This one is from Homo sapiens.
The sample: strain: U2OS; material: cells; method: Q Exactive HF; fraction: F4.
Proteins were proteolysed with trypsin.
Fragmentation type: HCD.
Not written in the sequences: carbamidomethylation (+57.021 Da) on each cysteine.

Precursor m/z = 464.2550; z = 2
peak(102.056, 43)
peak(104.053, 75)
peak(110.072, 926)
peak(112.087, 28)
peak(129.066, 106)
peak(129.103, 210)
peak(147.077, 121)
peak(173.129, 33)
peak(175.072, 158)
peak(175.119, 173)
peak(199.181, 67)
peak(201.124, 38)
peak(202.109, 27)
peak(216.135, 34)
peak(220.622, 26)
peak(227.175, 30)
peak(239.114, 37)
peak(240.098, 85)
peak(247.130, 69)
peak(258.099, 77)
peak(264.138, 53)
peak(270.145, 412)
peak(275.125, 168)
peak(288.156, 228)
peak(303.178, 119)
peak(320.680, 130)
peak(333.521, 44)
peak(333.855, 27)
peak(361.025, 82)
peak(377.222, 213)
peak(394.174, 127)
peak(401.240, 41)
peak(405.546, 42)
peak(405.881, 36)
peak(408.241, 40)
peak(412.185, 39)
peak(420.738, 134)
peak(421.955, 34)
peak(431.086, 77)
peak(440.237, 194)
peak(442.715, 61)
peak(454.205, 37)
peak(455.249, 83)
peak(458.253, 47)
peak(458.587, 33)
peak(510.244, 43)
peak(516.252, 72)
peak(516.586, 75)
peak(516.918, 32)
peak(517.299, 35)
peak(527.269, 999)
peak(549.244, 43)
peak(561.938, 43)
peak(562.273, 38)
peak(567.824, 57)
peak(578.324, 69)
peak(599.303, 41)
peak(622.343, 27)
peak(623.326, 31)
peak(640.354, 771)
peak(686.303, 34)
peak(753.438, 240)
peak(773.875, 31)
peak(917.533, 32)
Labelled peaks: 175.119 -> y1 +R | 303.178 -> y2 +Q | 440.237 -> y3 +H | 527.269 -> y4 +S | 264.138 -> y4^2 | 640.354 -> y5 +L | 320.680 -> y5^2 | 753.438 -> y6 +L | 377.222 -> y6^2 | 420.738 -> y7^2 +S | 175.072 -> b2 +SS | 288.156 -> b3 +L | 401.240 -> b4 +L | 510.244 -> y4-17 | 622.343 -> y5-18 | 623.326 -> y5-17 | 270.145 -> b3-18 | 147.077 -> a2 | 455.249 -> precursor-18^2 | 173.129 -> int(SL-28) | 199.181 -> int(LL-28) | 201.124 -> int(SL) | 227.175 -> int(LL) | 110.072 -> H immonium | 112.087 -> R-17 immonium
Call: SSLLSHQR (confidence 0.80); else SSLISHQR (confidence 0.20)